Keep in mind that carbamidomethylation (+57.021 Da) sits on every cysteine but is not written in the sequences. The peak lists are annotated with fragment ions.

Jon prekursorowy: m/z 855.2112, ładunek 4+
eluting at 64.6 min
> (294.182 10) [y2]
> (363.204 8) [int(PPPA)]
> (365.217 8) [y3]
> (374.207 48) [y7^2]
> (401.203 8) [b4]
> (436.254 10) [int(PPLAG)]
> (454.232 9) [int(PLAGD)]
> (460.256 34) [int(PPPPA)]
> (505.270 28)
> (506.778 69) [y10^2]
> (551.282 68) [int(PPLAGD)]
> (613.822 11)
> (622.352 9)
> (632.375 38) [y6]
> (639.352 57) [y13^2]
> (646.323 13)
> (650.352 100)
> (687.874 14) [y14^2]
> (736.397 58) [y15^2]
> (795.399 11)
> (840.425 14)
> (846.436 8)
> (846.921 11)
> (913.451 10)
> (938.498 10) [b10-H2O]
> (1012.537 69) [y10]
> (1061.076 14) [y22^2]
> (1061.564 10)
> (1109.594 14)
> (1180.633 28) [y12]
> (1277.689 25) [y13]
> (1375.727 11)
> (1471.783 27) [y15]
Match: TLADLQAAATAQAAPPLAGDVPPPPAPPADPAVAFK
ID confidence: strong
Also possible: none
PTMs: none
Chemical formula: C156H245N39O47
Error: +5.2 ppm
Backbone bonds with an ion: 11 of 35
Species: Caulobacter vibrioides
Precursor neutral mass: 3416.816 Da

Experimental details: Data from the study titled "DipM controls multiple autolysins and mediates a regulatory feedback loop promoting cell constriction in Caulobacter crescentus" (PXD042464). Taxon: Caulobacter vibrioides. Experimental condition: strain: NA1000 derivative; material: cells; extract: anti-FLAG co-immunoprecipitation after formaldehyde crosslinking. Proteolysis was carried out with trypsin. Spectra were recorded on Q Exactive Plus using HCD fragmentation.